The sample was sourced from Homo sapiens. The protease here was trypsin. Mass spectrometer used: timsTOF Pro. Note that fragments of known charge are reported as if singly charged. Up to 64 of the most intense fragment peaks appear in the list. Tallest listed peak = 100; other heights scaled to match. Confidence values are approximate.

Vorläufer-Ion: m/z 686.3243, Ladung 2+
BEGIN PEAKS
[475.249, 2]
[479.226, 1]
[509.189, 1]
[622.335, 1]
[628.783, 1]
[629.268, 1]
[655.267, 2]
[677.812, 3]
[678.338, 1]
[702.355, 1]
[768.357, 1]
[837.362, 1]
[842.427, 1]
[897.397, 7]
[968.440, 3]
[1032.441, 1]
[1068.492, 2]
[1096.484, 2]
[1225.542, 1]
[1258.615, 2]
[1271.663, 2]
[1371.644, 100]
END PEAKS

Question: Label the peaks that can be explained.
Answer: 1371.644 is precursor, 897.397 is b7, 968.440 is b8, 677.812 is precursor-17^2, 475.249 is y4, 655.267 is b5, 1096.484 is b9, 1068.492 is a9, 1225.542 is b10, 768.357 is b6, 509.189 is b4-17, 479.226 is y8-18^2

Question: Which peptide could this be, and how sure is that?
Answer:
- [-17.0265]-QREEEIEAQEK, probability 99%